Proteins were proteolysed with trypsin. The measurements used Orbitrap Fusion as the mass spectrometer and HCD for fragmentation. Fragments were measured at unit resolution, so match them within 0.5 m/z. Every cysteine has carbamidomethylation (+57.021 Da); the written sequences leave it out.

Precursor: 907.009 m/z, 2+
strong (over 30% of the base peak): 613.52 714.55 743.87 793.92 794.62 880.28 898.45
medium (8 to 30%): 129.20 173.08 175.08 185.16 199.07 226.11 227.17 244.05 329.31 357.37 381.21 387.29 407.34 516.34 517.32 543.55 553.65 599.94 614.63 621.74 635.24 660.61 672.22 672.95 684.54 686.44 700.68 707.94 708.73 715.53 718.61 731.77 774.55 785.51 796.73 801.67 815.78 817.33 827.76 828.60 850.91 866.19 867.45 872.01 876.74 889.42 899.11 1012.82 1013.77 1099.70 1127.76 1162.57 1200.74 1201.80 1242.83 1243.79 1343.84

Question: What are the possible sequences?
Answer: LLTAATDDGKLTPEIVR (confidence 0.99)

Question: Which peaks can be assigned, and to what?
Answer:
y1 175.08
y3 387.29
y4 516.34
a6 543.55
y5 613.52
y5 iso1 614.63
b7 686.44
y6 714.55
y6 iso1 715.53
y14(2+) 743.87
y15(2+) 793.92
b8 801.67
y7 827.76
y7 iso1 828.60
y16(2+) 850.91
precursor-H2O(2+) 898.45
y9 1012.82
y9 iso1 1013.77
b11 1099.70
y10 1127.76
b12 1200.74
y11 1242.83
y12 1343.84

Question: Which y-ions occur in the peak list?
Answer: y1, y3, y4, y5, y6, y7, y9, y10, y11, y12, y14, y15 and y16.